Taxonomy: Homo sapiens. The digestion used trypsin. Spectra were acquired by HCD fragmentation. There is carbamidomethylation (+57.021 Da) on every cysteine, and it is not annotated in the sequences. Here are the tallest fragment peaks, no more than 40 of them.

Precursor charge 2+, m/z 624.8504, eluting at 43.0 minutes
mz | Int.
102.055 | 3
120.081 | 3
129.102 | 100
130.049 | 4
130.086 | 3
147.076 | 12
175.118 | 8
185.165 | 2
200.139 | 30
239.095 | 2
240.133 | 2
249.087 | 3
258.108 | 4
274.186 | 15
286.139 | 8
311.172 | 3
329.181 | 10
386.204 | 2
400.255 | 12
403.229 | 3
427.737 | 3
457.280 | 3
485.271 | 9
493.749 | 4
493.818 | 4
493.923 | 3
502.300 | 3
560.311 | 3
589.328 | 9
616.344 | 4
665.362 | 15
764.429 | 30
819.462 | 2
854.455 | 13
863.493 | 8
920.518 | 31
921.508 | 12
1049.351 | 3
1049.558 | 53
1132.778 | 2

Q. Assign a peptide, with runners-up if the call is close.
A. {"AKEGVVYVEVR": "99%"}

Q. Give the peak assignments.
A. 1049.558: y9; 920.518: y8; 200.139: b2; 764.429: y6; 665.362: y5; 274.186: y2; 329.181: b3; 589.328: y10++; 485.271: b5; 175.118: y1; 863.493: y7; 286.139: int. EGV; 616.344: p-NH3++; 502.300: y4; 311.172: b3-H2O; 403.229: y3; 102.055: immonium E; 386.204: b4

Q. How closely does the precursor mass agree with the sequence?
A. The m/z calculates to 624.8510, so the error is -0.9 ppm.

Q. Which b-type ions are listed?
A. b2, b3, b4 and b5.

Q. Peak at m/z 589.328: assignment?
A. Peak m/z 589.328 -> y10++: the last 10 residues (KEGVVYVEVR), charge 2+.

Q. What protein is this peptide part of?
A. Adenosine deaminase (ADA, P00813), residues 91 to 101.